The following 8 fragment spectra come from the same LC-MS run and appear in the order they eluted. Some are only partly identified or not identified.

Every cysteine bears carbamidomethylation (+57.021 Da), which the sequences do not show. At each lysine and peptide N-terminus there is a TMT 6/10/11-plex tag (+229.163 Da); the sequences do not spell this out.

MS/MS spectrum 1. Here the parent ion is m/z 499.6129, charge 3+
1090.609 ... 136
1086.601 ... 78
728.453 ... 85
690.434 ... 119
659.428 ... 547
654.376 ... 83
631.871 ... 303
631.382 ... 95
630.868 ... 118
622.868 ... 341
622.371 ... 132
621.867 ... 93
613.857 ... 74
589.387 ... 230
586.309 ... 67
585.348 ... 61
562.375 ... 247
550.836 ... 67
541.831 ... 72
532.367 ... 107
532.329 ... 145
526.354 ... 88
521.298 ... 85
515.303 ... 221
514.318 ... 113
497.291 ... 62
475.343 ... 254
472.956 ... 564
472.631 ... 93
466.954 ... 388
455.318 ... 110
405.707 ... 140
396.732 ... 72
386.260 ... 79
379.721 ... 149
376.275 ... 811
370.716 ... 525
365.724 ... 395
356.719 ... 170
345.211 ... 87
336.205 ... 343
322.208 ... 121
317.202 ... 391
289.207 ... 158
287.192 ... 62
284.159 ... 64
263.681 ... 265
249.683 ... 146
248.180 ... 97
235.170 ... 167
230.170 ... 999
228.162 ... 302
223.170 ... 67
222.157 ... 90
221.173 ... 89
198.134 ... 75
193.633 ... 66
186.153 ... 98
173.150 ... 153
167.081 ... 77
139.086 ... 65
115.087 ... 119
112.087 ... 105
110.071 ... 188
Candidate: SPTRS(+79.97)PSVK 99%
Molecular formula: C56[13C]8H112N15[15N]2O21P
Bonds covered: 7 of 8
From protein: Histone-lysine N-methyltransferase 2A (KMT2A, Q03164)
Organism: Homo sapiens
Assigned peaks: 112.087 is Imm-R-NH3, 230.170 is intact tag, 284.159 is int PSV, 289.207 is a(1), 317.202 is b(1), 336.205 is b(4)++, 370.716 is b(5)-H3PO4++, 376.275 is y(1), 386.260 is a(2), 466.954 is parent-H3PO4+++, 475.343 is y(2), 497.291 is b(3)-H2O, 515.303 is b(3), 541.831 is y(8)-H3PO4++, 562.375 is y(3), 654.376 is b(4)-NH3, 659.428 is y(4), 728.453 is y(5)-H3PO4

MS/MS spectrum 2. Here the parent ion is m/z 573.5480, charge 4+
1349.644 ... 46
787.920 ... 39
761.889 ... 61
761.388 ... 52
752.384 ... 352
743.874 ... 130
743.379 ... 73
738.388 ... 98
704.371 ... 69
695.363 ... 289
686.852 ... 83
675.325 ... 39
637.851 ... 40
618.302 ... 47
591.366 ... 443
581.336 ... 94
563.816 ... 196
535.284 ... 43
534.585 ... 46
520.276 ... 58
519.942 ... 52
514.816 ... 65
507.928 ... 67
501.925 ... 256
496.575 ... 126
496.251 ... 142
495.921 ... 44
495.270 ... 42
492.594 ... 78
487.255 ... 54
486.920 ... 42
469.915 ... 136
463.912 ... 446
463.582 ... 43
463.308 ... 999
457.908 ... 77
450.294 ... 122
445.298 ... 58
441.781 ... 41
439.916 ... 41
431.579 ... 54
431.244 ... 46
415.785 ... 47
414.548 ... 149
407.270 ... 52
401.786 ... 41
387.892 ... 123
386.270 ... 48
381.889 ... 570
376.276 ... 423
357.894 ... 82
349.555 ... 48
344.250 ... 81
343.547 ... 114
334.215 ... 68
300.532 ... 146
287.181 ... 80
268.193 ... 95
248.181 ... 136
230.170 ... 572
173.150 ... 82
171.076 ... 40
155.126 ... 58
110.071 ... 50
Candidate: RSKS(+79.97)EDMDNVQSK 95%; or RS(+79.97)KSEDMDNVQSK 5%
Positional isomers that this scan does not fully resolve.
Molecular formula: C83[13C]12H163N23[15N]3O34PS
Bonds covered: 8 of 12
From protein: Activating transcription factor 7-interacting protein 1 (ATF7IP, Q6VMQ6)
Organism: Homo sapiens
Assigned peaks (first sequence): 230.170 is intact tag, 287.181 is y(3)-H2O++, 376.276 is y(1), 386.270 is b(1), 407.270 is b(3)-NH3++, 414.548 is b(6)+++, 415.785 is b(3)++, 445.298 is y(2)-H2O, 450.294 is b(4)-H3PO4++, 463.308 is y(2), 496.575 is b(8)+++, 514.816 is b(5)-H3PO4++, 534.585 is b(9)+++, 591.366 is y(3), 637.851 is b(7)-H3PO4++, 695.363 is b(8)-H3PO4++, 752.384 is b(9)-H3PO4++

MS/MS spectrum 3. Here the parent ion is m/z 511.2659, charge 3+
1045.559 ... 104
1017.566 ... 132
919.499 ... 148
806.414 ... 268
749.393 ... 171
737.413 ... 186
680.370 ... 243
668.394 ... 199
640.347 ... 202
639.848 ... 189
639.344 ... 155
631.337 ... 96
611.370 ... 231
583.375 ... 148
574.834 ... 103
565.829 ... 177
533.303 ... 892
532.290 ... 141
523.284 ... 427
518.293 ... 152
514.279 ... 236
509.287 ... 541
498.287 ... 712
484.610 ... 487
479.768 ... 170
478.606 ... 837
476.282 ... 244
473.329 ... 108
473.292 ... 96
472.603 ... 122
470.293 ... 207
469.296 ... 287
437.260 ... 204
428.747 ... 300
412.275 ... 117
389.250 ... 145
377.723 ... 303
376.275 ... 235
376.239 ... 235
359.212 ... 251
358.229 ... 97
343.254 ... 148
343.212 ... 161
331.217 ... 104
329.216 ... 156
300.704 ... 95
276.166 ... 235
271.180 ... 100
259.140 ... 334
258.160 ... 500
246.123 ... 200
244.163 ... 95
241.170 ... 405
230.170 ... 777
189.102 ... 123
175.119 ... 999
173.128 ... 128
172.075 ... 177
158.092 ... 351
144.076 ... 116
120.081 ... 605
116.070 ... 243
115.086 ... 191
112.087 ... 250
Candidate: ERLGS(+79.97)FGSITR 99%
Molecular formula: C60[13C]4H108N18[15N]O22P
Bonds covered: 9 of 10
From protein: Filamin-C (FLNC, Q14315)
Organism: Homo sapiens
Assigned peaks: 112.087 is Imm-R-NH3, 120.081 is Imm-F, 158.092 is y(1)-NH3, 175.119 is y(1), 230.170 is intact tag, 258.160 is b(2)++, 259.140 is y(2)-NH3, 276.166 is y(2), 331.217 is a(1), 343.212 is b(4)++, 359.212 is b(1), 377.723 is b(5)-H3PO4++, 389.250 is y(3), 476.282 is y(4), 478.606 is parent-H3PO4+++, 479.768 is b(7)-H3PO4++, 498.287 is b(2)-NH3, 523.284 is b(8)-H3PO4++, 533.303 is y(5), 611.370 is b(3)-NH3, 668.394 is b(4)-NH3, 680.370 is y(6), 749.393 is y(7)-H3PO4, 806.414 is y(8)-H3PO4, 919.499 is y(9)-H3PO4, 1045.559 is b(8)-H3PO4

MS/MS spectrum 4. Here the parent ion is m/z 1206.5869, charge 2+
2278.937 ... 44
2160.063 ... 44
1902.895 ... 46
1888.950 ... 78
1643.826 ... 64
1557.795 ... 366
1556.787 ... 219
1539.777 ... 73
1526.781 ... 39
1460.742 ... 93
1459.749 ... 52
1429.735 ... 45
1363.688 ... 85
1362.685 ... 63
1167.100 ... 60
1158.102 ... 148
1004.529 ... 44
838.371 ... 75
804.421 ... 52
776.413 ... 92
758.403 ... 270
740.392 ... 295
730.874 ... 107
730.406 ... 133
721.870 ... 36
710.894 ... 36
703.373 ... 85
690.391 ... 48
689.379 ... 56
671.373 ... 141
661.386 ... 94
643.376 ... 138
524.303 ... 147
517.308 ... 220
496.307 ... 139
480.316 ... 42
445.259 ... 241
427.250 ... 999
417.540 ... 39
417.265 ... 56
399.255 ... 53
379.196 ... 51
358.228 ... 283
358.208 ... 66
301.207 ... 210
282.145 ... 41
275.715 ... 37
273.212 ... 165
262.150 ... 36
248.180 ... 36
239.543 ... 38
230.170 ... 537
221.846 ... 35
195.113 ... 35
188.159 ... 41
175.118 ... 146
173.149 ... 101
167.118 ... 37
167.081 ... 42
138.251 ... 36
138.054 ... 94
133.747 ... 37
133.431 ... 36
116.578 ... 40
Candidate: AGS(+79.97)PFSPPPSSSSLTGEAAISR 75%; or AGSPFS(+79.97)PPPSSSSLTGEAAISR 25%
Positional isomers that this scan does not fully resolve.
From protein: PDZ and LIM domain protein 2 (PDLIM2, Q96JY6)
Organism: Homo sapiens
Assigned peaks (first sequence): 167.118 is int PP-CO, 175.118 is y(1), 195.113 is int PP, 230.170 is intact tag, 262.150 is y(2), 273.212 is a(1), 282.145 is int SPP, 301.207 is b(1), 358.208 is y(3)-NH3, 358.228 is b(2), 379.196 is int SPPP, 427.250 is b(3)-H3PO4, 517.308 is y(5), 524.303 is b(4)-H3PO4, 671.373 is b(5)-H3PO4, 703.373 is y(7), 758.403 is b(6)-H3PO4, 804.421 is y(8), 838.371 is b(6)-H2O, 1004.529 is y(10), 1362.685 is y(14), 1363.688 is y(14) isotope, 1459.749 is y(15), 1539.777 is y(16)-NH3, 1556.787 is y(16), 1557.795 is y(16) isotope, 1643.826 is y(17)

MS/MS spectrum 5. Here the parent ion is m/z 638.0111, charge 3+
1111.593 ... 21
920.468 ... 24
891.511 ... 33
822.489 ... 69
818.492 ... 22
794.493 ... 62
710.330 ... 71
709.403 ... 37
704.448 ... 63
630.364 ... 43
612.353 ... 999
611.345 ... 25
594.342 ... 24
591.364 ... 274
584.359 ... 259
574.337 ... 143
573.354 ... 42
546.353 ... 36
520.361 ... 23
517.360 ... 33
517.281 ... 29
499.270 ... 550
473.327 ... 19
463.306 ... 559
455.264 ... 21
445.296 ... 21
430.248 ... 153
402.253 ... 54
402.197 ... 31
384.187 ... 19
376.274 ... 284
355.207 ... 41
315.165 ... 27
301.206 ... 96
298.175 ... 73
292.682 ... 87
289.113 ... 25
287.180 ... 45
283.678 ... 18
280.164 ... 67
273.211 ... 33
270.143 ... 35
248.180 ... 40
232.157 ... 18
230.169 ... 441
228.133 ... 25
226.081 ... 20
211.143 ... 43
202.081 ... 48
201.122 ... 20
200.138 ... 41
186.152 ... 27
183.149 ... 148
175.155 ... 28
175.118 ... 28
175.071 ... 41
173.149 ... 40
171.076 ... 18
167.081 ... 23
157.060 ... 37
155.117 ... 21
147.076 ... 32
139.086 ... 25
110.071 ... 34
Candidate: AES(+79.97)LPLSSNLQSK 99%
Molecular formula: C74[13C]8H141N18[15N]2O29P
Bonds covered: 9 of 12
From protein: Rho guanine nucleotide exchange factor 28 (ARHGEF28, Q8N1W1)
Organism: Homo sapiens
Assigned peaks: 147.076 is int SS-CO, 157.060 is int SS-H2O, 175.071 is int SS, 183.149 is int LP-CO, 200.138 is int NL-CO, 201.122 is int LS, 202.081 is int SN, 211.143 is int LP, 228.133 is int NL, 230.169 is intact tag, 232.157 is y(2)++, 273.211 is a(1), 280.164 is int PLS-H2O, 287.180 is y(3)-H2O++, 289.113 is int SSN, 298.175 is int PLS, 301.206 is b(1), 315.165 is int SNL, 376.274 is y(1), 402.197 is int LSSN, 402.253 is a(2), 430.248 is b(2), 445.296 is y(2)-H2O, 463.306 is y(2), 499.270 is b(3)-H3PO4, 573.354 is y(3)-H2O, 574.337 is y(3)-NH3, 591.364 is y(3), 612.353 is b(4)-H3PO4, 704.448 is y(4), 709.403 is b(5)-H3PO4, 710.330 is b(4), 818.492 is y(5), 822.489 is b(6)-H3PO4, 920.468 is b(6)

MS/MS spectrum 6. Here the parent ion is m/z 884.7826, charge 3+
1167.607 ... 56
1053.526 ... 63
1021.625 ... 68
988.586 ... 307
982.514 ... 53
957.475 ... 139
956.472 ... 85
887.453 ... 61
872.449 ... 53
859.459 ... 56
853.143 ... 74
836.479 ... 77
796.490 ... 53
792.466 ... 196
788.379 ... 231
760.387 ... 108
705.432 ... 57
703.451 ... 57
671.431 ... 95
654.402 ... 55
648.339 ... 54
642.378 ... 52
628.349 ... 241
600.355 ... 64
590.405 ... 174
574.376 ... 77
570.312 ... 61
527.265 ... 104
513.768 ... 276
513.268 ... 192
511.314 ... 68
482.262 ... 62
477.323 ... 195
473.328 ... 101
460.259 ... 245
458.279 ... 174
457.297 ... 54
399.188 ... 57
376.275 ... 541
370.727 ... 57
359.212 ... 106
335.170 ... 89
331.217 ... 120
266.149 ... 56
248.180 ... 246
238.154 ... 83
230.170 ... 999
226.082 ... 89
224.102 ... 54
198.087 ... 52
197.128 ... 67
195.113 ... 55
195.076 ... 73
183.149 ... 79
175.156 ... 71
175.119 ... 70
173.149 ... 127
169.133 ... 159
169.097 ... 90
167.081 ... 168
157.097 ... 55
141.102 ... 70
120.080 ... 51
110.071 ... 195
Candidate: TEPACVS(+79.97)PIQNSAPVSDLTK 98%
Molecular formula: C105[13C]8H189N26[15N]2O40PS
Bonds covered: 11 of 19
From protein: Zinc finger protein basonuclin-2 (BNC2, Q6ZN30)
Organism: Homo sapiens
Assigned peaks: 230.170 is intact tag, 331.217 is b(1), 376.275 is y(1), 399.188 is int PVSD, 460.259 is b(2), 477.323 is y(2), 590.405 is y(3), 600.355 is a(4), 628.349 is b(4), 705.432 is y(4), 760.387 is a(5), 788.379 is b(5), 792.466 is y(5), 859.459 is a(6), 887.453 is b(6), 956.472 is b(7)-H3PO4, 988.586 is y(7), 1053.526 is b(8)-H3PO4

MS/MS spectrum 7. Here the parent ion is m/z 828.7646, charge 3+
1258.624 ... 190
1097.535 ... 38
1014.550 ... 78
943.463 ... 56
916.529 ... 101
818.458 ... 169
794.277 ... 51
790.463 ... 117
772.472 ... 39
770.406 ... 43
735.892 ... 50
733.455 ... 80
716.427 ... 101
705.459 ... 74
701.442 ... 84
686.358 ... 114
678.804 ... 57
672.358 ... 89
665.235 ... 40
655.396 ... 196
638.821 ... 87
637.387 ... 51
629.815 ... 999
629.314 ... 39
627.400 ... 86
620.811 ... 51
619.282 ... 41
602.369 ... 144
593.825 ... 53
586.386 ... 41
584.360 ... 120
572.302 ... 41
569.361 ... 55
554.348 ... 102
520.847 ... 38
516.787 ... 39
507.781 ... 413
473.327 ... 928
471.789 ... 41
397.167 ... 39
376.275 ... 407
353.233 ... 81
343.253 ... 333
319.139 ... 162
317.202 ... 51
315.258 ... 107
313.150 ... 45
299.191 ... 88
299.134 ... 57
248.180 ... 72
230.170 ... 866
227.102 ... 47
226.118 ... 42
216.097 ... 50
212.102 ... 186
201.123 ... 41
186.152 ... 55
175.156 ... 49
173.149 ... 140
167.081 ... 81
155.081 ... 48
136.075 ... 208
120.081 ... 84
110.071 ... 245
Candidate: RVTFPS(+79.97)DEDIVSGAVEPK 99%
Molecular formula: C101[13C]8H177N24[15N]2O37P
Bonds covered: 9 of 17
From protein: Protein phosphatase 1 regulatory subunit 37 (PPP1R37, O75864)
Organism: Homo sapiens
Assigned peaks: 120.081 is Imm-F, 201.123 is int VT, 216.097 is int SGA, 227.102 is int EP, 230.170 is intact tag, 376.275 is y(1), 473.327 is y(2), 507.781 is b(7)-H3PO4++, 569.361 is b(3)-NH3, 572.302 is b(8)-H3PO4++, 584.360 is y(3)-H2O, 586.386 is b(3), 602.369 is y(3), 629.815 is b(9)-H3PO4++, 678.804 is b(9)++, 686.358 is b(10)-H3PO4++, 701.442 is y(4), 705.459 is a(4), 716.427 is b(4)-NH3, 733.455 is b(4), 735.892 is b(11)-H3PO4++, 772.472 is y(5), 916.529 is y(7), 1014.550 is b(7)-H3PO4, 1258.624 is b(9)-H3PO4

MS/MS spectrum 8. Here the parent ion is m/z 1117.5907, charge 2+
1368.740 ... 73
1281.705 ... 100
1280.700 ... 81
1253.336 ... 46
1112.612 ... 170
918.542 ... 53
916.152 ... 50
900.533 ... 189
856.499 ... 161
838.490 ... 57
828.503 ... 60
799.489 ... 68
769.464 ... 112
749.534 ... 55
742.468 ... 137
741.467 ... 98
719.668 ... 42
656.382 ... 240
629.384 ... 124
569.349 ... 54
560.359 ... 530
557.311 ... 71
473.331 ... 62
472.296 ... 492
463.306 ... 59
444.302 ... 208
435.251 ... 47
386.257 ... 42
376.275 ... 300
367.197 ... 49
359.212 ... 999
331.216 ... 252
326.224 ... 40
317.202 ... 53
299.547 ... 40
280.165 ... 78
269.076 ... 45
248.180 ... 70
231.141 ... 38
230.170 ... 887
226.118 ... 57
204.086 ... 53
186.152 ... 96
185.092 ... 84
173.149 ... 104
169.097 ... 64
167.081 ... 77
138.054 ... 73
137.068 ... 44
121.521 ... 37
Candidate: ELPSLSPAPDTGLS(+79.97)PSK 99%
Molecular formula: C90[13C]8H163N20[15N]2O34P
Bonds covered: 9 of 16
From protein: Phosphatidylinositol 4-kinase beta (PI4KB, Q9UBF8)
Organism: Homo sapiens
Assigned peaks: 167.081 is int PS-H2O, 169.097 is int PA, 185.092 is int PS, 230.170 is intact tag, 331.216 is a(1), 359.212 is b(1), 376.275 is y(1), 444.302 is a(2), 463.306 is y(2), 472.296 is b(2), 560.359 is y(3), 569.349 is b(3), 629.384 is y(4)-H3PO4, 656.382 is b(4), 741.467 is a(5), 742.468 is y(5)-H3PO4, 769.464 is b(5), 799.489 is y(6)-H3PO4, 828.503 is a(6), 838.490 is b(6)-H2O, 856.499 is b(6), 900.533 is y(7)-H3PO4, 1112.612 is y(9)-H3PO4, 1280.700 is y(11)-H3PO4, 1281.705 is y(11)-H3PO4 isotope

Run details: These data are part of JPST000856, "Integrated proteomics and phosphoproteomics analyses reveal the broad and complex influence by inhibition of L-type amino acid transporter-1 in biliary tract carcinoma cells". The sample was taken from Homo sapiens. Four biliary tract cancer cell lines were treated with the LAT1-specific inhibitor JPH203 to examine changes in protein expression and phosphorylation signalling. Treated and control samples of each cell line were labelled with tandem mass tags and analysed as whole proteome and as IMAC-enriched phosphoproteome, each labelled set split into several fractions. Experimental condition: strain: HuCCT1; material: biliary tract cancer cells; extract: IMAC phosphopeptide enrichment. Protease used: trypsin. Tandem mass spectra were obtained on Q Exactive.